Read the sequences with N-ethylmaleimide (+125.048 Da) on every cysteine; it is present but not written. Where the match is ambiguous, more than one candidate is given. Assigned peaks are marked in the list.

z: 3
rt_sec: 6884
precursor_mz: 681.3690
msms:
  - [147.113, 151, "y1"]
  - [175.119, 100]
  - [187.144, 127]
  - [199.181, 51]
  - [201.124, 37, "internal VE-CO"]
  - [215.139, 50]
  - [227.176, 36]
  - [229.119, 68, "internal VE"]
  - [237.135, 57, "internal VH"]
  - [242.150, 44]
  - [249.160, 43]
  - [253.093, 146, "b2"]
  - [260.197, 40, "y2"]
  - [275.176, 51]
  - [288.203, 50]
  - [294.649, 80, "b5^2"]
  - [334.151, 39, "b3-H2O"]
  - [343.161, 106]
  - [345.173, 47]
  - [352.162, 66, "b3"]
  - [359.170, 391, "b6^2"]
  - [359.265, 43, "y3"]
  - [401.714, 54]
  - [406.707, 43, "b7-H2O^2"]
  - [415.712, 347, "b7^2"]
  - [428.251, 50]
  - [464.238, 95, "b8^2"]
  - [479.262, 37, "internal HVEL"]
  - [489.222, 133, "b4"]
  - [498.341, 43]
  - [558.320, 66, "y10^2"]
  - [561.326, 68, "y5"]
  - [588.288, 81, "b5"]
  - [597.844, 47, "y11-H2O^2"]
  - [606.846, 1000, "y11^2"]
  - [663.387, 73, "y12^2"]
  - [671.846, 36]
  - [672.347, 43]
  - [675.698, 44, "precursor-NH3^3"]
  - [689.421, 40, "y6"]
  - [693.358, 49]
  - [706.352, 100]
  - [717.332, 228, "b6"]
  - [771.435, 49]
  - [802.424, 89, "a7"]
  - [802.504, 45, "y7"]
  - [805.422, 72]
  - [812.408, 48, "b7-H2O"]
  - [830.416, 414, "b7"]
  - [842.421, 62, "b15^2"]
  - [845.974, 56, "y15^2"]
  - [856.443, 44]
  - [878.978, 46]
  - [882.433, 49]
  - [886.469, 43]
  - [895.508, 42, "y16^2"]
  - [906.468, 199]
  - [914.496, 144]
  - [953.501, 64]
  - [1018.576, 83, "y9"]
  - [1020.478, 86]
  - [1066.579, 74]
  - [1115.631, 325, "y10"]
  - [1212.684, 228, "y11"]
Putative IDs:
1) HDVHVELPPSELKSDVIK - 99%
Chemical formula: C91H148N24O29
Calculated mass: 2041.0844 Da
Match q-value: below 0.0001
Protein match: Drosophila dodeca-satellite protein 1 (Dp1, Q9U982)
Location: 1023-1040
Taxon: Drosophila melanogaster
Precursor neutral mass: 2041.085 Da

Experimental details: The sample material stems from Drosophila melanogaster. Conditions of this sample: strain: S2R+; material: cells; genotype: control knockdown (lacZ dsRNA). Digested with trypsin. The spectra come from Q Exactive Plus, and fragmentation was by HCD.